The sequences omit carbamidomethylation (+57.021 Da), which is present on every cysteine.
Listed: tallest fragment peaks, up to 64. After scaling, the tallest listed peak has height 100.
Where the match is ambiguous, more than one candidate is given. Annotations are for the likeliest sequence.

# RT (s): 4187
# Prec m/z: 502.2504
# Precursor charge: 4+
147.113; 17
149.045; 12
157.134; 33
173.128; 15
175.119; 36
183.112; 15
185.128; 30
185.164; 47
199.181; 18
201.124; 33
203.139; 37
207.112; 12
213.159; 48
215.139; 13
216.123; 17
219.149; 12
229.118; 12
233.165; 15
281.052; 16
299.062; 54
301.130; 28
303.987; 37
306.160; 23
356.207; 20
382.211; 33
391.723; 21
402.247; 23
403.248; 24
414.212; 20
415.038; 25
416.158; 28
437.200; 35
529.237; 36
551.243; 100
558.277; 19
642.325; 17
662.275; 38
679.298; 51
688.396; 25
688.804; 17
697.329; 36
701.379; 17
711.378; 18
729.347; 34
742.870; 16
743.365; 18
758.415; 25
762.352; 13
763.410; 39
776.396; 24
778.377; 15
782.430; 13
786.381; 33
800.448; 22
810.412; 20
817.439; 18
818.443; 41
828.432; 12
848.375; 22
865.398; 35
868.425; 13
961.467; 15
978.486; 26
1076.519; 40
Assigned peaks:
175.119  y1 +R
1076.519  y8
742.870  y12 2+
786.381  y13 2+ +S
201.124  b2 +IS
183.112  b2-H2O
173.128  a2
743.365  y12 2+ 13C
Proposed sequence: ISAYSALSHPYFHDLER (probable, 90%)
Calculated mass: 2004.9694 Da; Error: +1.6 ppm; Cleavages seen: 5 of 16; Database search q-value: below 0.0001; From protein: Cyclin-dependent kinase 4 (CDK6, E1BC36); Order not fixed by the main ion series: I1-S2, A3-Y4, A6-H9, P10-E16
Probable second peptide in the scan: LDYHISVQNMMR (3+), giving b2 229.118, y2 306.160, y3 437.200, y4 551.243, b5 642.325, y5 679.298, y7 865.398, y8 978.486

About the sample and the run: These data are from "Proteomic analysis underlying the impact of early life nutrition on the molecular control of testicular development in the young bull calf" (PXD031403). Source species: Bos taurus. Recorded for this sample: material: testes parenchyma. Proteolysis: trypsin. Precursors were fragmented using HCD; instrument: Q Exactive.